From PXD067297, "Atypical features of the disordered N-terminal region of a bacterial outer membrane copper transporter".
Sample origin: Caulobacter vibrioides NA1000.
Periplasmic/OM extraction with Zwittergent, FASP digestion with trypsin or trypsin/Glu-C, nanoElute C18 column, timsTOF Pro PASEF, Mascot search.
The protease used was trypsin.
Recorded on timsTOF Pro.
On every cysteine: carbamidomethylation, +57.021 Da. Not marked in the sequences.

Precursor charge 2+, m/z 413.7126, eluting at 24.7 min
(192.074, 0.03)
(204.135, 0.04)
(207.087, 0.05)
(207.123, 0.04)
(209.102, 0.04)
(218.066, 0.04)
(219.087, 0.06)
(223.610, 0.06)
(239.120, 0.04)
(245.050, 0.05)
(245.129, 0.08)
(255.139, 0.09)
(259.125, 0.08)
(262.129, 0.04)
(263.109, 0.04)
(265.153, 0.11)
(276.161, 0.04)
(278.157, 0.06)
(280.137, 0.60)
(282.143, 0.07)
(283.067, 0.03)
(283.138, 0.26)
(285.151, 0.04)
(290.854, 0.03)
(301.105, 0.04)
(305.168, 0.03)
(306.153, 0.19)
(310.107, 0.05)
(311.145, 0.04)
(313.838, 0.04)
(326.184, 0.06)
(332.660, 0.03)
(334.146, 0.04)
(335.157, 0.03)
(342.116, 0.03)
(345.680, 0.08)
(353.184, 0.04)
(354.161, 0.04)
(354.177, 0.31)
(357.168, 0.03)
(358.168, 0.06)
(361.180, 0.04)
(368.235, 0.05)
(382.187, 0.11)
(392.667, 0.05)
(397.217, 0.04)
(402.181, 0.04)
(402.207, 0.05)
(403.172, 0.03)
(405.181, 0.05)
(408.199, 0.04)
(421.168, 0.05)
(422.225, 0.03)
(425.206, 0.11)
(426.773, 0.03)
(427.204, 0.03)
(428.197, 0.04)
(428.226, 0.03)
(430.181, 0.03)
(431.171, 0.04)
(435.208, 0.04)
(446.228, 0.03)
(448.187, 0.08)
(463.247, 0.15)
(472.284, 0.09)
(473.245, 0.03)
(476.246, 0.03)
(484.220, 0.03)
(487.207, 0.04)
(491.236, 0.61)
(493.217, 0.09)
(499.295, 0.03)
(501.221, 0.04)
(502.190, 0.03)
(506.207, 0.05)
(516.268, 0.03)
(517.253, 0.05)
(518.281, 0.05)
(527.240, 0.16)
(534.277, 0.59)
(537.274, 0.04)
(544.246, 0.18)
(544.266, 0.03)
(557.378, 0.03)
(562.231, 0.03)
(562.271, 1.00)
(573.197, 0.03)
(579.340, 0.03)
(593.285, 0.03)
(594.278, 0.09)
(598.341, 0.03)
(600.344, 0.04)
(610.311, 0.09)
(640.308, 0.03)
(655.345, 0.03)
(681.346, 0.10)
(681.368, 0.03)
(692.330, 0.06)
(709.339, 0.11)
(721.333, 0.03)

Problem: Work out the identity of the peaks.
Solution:
- 265.153: y2+ +FV
- 209.102: b2+ +AH
- 280.137: b3+ +A
- 491.236: b5+ +PN
- 562.271: b6+ +A
- 709.339: b7+ +F
- 262.129: b3-H2O+
- 544.266: b6-H2O+
- 534.277: a6+
- 681.346: a7+
- 283.138: int(APN)
- 306.153: int(HAP)
- 354.177: int(APNA)

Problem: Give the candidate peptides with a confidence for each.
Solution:
- AHAPNAFV	high

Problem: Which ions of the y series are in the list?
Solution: y2.

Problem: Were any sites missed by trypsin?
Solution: It has none.

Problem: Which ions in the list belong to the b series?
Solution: b2, b3, b5, b6 and b7.